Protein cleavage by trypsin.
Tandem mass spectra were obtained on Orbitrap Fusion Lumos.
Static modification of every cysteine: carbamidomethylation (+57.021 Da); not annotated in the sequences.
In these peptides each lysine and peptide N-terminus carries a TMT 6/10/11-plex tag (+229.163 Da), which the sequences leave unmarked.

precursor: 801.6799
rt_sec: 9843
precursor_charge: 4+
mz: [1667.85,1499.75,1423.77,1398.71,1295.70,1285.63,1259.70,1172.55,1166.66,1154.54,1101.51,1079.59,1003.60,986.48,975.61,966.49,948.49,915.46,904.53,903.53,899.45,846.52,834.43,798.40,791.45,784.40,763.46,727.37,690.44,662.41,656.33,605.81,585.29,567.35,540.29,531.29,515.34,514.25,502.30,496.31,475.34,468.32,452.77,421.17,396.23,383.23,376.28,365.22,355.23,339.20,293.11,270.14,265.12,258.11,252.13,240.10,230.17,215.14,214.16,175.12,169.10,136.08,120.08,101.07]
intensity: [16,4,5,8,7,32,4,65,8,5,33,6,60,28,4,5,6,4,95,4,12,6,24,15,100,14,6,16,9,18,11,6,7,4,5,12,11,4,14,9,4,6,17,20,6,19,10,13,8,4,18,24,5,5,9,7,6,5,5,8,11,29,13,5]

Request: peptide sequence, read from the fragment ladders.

Precursor m/z 801.6799 at 4+ works out to 3202.690 Da neutral mass.

y series, read from the C-terminus, starting from water plus a proton (19.018):
y1 175.12: +156.10 = R
y? 514.25: +339.13 = an unresolved gap
y? 585.29: +71.04 = A
y? 656.33: +71.04 = A
y? 727.37: +71.04 = A
y? 798.40: +71.03 = A
y? 899.45: +101.05 = T
y? 986.48: +87.03 = S
y? 1101.51: +115.03 = D
y? 1172.55: +71.04 = A
y? 1285.63: +113.08 = L/I
y? 1398.71: +113.08 = L/I
y? 1499.75: +101.04 = T
y? 1667.85: +168.10 = a mass that would fit A + P
Gap from the last y ion to MH+: 1535.85 = an unresolved gap

b ions: N-terminus first, starting mass one proton (1.007):
b? 515.34: +514.33 = an unresolved gap
b? 662.41: +147.07 = F
b? 791.45: +129.04 = E
b? 904.53: +113.08 = L/I
b? 1003.60: +99.07 = V
b? 1166.66: +163.06 = Y
b? 1295.70: +129.04 = E
b? 1423.77: +128.07 = Q

Between the cleavages of b 1423.77 and y 1667.85, by the precursor mass: 113.09 = L/I

Together the steps give [gap 514.33]FELVYEQL[gap 168.10]TLLADSTAAAA[gap 339.13]R, with each open stretch written as its mass. I and L are not distinguished.

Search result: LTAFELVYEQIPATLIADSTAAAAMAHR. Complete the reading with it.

514.33 Da is [+229.1629]-LTA, whose residues add up to 514.332.
168.10 Da is PA, whose residues add up to 168.090.
339.13 Da is MAH, whose residues add up to 339.137.
Total: 3202.690 Da calculated, 3202.690 Da from the precursor.

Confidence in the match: 0.99
What each peak is: {"y1": 175.12, "y4": 514.25, "y5": 585.29, "y6": 656.33, "y7": 727.37, "y8": 798.40, "y9": 899.45, "y10": 986.48, "y11": 1101.51, "y12": 1172.55, "y13": 1285.63, "y14": 1398.71, "y15": 1499.75, "y17": 1667.85, "y17²⁺": 834.43, "b3": 515.34, "b4": 662.41, "b5": 791.45, "b6": 904.53, "b7": 1003.60, "b8": 1166.66, "b9": 1295.70, "b10": 1423.77, "y12-H2O": 1154.54, "a5": 763.46, "a7": 975.61, "int PA": 169.10, "int TL": 215.14, "int EQ-H2O": 240.10, "int PAT-H2O": 252.13, "int EQ": 258.11, "int YE-CO": 265.12, "int PAT": 270.14, "int YE": 293.11, "int QIP": 339.20, "int IPAT": 383.23, "int YEQ": 421.17, "int PATLI": 496.31, "int PATLIA": 567.35, "Imm-Q": 101.07, "Imm-F": 120.08, "Imm-Y": 136.08, "whole tag": 230.17}